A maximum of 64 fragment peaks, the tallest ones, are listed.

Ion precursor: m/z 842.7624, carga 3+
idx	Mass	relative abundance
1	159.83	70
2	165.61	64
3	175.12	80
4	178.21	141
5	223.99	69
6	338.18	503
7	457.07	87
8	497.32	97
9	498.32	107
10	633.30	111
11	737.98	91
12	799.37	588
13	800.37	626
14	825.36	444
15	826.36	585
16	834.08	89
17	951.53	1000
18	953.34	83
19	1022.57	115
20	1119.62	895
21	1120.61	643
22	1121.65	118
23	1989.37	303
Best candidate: GPWNKPQADAEAAAPAPVEEPKPR 0.90
Formula: C112H172N32O35 | Calculated mass: 2525.2663 Da | Precursor mass error: -0.4 ppm | Intensity explained: 33% | Bond coverage: 6 of 23 | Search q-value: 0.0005 | Protein's organism: Trichoplusia ni | Order not shown by the fragments: G1-A12, P17-E20, P21-P23
Ions assigned: 175.12 y1, 497.32 y4, 633.30 b12²⁺, 951.53 y8, 1022.57 y9, 1119.62 y10

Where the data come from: Organisms in this study: Spodoptera frugiperda and Trichoplusia ni. Sample details: strain: High Five; material: cells; extract: tryptic peptides, high pH reversed-phase prefractionated; method: MaxQuant Andromeda peak list, HCD FTMS. Proteins were subjected to digestion with trypsin. Processing: isotope clusters collapsed and converted to charge 1; other peaks left as measured.